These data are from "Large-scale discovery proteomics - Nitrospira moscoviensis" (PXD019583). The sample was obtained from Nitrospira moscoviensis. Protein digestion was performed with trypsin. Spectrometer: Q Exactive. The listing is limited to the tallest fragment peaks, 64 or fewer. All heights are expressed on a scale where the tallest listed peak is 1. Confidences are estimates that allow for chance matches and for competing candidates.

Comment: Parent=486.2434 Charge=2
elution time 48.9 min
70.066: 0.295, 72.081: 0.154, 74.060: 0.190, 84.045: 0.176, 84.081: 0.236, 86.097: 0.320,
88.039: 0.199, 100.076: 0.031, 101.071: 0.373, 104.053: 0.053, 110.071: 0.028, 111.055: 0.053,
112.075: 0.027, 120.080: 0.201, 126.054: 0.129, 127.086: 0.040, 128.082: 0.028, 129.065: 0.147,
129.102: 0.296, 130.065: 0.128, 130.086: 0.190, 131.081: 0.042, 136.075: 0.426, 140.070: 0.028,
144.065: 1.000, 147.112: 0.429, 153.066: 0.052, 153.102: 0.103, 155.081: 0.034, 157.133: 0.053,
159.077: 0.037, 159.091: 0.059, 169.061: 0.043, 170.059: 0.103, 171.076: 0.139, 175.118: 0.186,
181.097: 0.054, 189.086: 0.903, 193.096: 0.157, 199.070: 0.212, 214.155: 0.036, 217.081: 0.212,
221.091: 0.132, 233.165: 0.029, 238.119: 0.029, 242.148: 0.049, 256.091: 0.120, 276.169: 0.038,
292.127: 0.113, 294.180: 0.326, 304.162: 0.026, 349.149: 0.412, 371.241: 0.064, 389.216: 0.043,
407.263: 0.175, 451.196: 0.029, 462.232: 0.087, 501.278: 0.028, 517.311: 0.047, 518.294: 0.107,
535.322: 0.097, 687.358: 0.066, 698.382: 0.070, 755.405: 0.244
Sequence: DTGYQLFK [confident]
Mods: none | Molecular formula: C45H66N10O14 | Theoretical neutral mass: 970.4760 Da | Share of listed intensity explained: 67% | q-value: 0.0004 | Organism: Nitrospira moscoviensis | Measured neutral mass: 970.472 Da | Order not fixed by the main ion series: D1-T2
Peaks accounted for: a2 at 189.086, y1 at 147.112, immonium Y at 136.075, int(GYQ) at 349.149, immonium Q at 101.071, y2 at 294.180, immonium L/I at 86.097, y1-18 at 129.102, y6 at 755.405, immonium K-17 at 84.081, b2-18 at 199.070, b2 at 217.081, immonium F at 120.080, a1 at 88.039, immonium T at 74.060, y1-17 at 130.086, immonium Q-17 at 84.045, y3 at 407.263, int(GY-28) at 193.096, int(GY) at 221.091, b3-18 at 256.091, int(YQ) at 292.127, y4-17 at 518.294, y4 at 535.322, int(GYQL) at 462.232, y5 at 698.382, int(QL) at 242.148, y4-18 at 517.311, int(QLF) at 389.216, int(TG-28) at 131.081, y2-18 at 276.169, int(TG) at 159.077, int(QL-28) at 214.155